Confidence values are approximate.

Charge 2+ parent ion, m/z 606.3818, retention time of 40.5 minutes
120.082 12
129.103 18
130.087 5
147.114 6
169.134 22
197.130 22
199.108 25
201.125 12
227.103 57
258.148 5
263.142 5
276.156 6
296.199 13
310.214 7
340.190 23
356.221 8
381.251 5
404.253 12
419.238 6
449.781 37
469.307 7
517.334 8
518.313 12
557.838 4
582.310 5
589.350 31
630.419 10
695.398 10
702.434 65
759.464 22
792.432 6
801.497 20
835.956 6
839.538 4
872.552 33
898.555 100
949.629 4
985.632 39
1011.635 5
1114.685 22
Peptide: LSLPVLAVRPF (secure, 99%)
Mods: none | Calculated mass: 1210.7438 Da | Matched intensity: 53% | Bonds covered: 8 of 10 | Measured neutral mass: 1210.749 Da | Order not shown by the fragments: L1-S2, P10-F11
Peaks accounted for: 120.08 (imm F); 169.13 (internal PV-CO); 197.13 (internal PV); 201.13 (b2); 263.14 (y2); 296.20 (b3-H2O); 310.21 (internal LPV); 381.25 (internal PVLA); 419.24 (y3); 449.78 (y8^2); 518.31 (y4); 589.35 (y5); 702.43 (y6); 801.50 (y7); 898.56 (y8); 949.63 (b9); 1011.64 (y9)

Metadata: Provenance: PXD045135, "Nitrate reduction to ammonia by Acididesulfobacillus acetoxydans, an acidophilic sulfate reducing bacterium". The sample originates from Acididesulfobacillus acetoxydans. Recorded for this sample: strain: DSM 29876; material: cells; medium: anoxic basal medium with glycerol and yeast extract; time: mid-exponential phase; treatment: nitrate as electron acceptor (20 mM nitrate). Peptides were produced with trypsin as the protease. Fragmentation was carried out by HCD, with Orbitrap Exploris 480 as the instrument.